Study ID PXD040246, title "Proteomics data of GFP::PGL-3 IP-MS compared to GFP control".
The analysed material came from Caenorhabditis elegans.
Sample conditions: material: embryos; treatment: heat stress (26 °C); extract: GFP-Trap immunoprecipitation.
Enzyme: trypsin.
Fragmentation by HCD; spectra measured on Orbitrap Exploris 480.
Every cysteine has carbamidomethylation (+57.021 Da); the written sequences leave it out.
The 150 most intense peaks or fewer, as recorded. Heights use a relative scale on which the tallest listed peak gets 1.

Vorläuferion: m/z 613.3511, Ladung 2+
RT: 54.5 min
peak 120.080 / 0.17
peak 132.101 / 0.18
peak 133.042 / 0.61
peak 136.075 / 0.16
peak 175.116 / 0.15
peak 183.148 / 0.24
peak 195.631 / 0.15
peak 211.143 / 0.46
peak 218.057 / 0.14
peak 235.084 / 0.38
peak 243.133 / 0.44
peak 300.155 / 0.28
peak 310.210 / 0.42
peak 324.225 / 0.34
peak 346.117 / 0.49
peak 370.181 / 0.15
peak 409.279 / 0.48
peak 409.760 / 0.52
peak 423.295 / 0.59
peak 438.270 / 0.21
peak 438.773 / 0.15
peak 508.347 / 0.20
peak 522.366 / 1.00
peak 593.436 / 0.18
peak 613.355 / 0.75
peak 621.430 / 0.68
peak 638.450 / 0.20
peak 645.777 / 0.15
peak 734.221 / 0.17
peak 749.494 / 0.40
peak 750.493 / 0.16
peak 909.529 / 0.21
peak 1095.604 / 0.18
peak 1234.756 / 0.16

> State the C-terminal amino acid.
L/I = leucine or isoleucine.

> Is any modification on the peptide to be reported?
No modifications to list.

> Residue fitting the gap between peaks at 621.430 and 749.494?
The gap amounts to 128.064; the matching residue is glutamine (Q) at residue mass 128.059.

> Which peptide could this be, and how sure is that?
LPIVVVQCGQL
Est. probability: 0.99

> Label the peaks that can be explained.
| m/z | ion |
|---|---|
| 522.37 | b5 |
| 621.43 | b6 |
| 133.04 | imm(C(cam)) |
| 423.30 | b4 |
| 346.12 | internal QCG |
| 409.28 | internal PIVV |
| 211.14 | b2 |
| 243.13 | y2-NH3 |
| 310.21 | internal PIV |
| 749.49 | b7 |
| 324.23 | b3 |
| 300.16 | y3-NH3 |
| 183.15 | a2 |
| 909.53 | b8 |
| 508.35 | internal PIVVV |
| 132.10 | y1 |
| 593.44 | a6 |
| 1095.60 | y10-NH3 |
| 750.49 | b7 isotope |
| 218.06 | internal CG |

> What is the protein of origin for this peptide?
Peptidyl-prolyl cis-trans isomerase 11 (cyn-11, P52018), residues 173 to 183.

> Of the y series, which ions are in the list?
y1.

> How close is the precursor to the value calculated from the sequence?
Against the calculated m/z of 613.3523, the error is -1.9 ppm.